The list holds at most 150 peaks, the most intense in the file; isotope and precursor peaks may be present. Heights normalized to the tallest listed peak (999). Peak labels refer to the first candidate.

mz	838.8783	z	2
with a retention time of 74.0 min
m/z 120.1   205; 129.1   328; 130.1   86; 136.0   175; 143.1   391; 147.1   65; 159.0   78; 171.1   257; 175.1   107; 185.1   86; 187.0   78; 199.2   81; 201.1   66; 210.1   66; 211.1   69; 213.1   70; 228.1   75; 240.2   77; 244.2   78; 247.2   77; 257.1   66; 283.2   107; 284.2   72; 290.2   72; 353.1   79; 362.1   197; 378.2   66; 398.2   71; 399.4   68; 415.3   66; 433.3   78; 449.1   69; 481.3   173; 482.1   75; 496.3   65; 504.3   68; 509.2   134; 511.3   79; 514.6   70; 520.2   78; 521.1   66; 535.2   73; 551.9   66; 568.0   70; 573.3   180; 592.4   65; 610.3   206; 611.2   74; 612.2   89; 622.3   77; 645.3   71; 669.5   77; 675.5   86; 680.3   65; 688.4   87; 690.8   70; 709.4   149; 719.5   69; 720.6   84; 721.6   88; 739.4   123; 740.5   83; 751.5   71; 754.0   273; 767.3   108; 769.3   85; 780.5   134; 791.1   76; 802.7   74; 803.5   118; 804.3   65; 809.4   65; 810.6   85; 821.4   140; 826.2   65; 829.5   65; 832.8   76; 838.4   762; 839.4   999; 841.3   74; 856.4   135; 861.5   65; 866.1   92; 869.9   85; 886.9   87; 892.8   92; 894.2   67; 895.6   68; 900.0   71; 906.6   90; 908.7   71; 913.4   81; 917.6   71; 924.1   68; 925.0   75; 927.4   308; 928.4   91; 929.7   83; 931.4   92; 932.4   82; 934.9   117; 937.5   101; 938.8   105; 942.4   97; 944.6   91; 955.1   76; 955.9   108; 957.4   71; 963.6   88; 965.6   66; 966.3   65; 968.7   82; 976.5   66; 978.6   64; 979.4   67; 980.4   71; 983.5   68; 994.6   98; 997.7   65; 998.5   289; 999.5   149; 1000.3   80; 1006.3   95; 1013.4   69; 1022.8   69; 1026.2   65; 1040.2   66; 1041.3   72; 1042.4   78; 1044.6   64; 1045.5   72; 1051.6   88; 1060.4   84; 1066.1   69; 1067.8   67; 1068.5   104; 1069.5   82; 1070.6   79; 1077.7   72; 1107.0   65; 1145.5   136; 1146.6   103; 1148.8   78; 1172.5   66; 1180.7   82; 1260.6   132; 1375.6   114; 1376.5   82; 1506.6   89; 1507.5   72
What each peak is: a2 = 143.1, y1-H2O = 129.1, y8 = 927.4, y9 = 998.5, y13²⁺ = 754.0, b2 = 171.1, y5 = 610.3, imm. F = 120.1, y10²⁺ = 573.3, y4 = 481.3, y9+i = 999.5, y6 = 709.4, b8 = 821.4, y10 = 1145.5, y7 = 856.4, y11 = 1260.6, y14²⁺ = 803.5, y12 = 1375.6, y10+i = 1146.6, y8+i = 928.4, y13 = 1506.6, y12²⁺ = 688.4, y12+i = 1376.5, y3 = 353.1, y4+i = 482.1, y5+i = 611.2, y13+i = 1507.5, y9-H2O = 980.4, y1 = 147.1
Rank 1: AVMDDFAAFVEKCCK, near certain
Modifications: none
Formula: C73H113N17O22S3
Calculated mass: 1675.7408 Da
Error: +0.7 ppm
Explained intensity: 29%
Source protein: Albumin (ALB, P02768)
Location: 570-584
Organism: Homo sapiens
Precursor neutral mass: 1675.742 Da

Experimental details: Sample origin: Homo sapiens. Digestion: trypsin. Recorded with HCD fragmentation (instrument: Orbitrap Fusion Lumos). Fragment m/z values are accurate only to about 0.5.